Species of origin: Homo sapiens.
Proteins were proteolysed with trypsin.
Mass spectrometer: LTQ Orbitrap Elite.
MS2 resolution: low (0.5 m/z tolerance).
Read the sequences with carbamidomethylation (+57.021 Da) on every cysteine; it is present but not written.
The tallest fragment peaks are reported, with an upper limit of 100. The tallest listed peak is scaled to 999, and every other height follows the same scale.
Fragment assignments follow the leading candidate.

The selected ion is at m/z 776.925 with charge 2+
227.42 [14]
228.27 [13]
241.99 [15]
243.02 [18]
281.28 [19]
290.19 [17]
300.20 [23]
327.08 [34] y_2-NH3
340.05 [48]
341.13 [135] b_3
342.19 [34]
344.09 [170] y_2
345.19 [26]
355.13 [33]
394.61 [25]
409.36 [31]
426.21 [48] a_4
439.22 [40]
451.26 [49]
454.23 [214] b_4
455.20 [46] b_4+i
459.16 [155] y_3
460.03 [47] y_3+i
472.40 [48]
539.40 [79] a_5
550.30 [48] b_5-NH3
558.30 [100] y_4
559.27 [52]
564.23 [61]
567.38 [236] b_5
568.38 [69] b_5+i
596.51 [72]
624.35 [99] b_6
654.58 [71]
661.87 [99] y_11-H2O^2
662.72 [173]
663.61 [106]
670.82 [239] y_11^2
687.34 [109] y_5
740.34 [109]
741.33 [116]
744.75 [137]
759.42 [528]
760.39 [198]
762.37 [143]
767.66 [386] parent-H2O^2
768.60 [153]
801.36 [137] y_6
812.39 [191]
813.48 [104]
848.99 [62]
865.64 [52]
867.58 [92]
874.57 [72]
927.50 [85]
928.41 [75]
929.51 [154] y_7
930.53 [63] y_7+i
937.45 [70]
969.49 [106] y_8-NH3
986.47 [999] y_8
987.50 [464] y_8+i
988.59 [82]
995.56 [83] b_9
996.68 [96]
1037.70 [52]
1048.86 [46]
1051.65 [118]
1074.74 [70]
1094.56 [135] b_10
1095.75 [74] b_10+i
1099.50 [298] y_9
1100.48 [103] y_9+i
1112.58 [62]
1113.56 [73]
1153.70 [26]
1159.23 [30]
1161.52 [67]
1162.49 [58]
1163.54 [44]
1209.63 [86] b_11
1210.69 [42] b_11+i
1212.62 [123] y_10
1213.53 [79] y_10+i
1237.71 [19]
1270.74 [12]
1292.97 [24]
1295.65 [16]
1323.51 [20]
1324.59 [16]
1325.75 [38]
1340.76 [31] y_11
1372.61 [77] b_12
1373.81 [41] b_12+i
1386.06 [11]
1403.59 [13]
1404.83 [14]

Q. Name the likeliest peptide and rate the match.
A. IVQLLGQNEVDYR(+6.02) (high)

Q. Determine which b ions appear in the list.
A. b3, b4, b5, b6, b9, b10, b11 and b12.